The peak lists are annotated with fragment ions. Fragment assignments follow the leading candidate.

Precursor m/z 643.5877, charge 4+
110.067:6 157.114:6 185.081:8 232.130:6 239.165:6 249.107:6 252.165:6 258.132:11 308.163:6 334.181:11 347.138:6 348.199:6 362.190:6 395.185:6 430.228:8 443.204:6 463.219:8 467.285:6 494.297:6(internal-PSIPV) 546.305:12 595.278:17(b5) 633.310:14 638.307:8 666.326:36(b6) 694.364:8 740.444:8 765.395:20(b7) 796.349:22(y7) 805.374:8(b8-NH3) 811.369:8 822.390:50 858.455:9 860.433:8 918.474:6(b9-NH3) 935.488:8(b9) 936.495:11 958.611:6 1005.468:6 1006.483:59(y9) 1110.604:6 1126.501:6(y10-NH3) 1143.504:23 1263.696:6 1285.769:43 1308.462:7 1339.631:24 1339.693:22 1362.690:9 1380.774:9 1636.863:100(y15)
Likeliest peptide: HELTNAVGLPSIPVHPIGYDDAQK
Estimated confidence: strong, 90%
Precursor mass error: +3.4 ppm; Explained intensity: 41%; Taxon: Mus musculus; Order not shown by the fragments: H1-N5, G8-L9, P10-H15, P16-I17, G18-K24

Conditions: The specimen is from Mus musculus. Digestion protease: trypsin. Measured on TripleTOF 5600.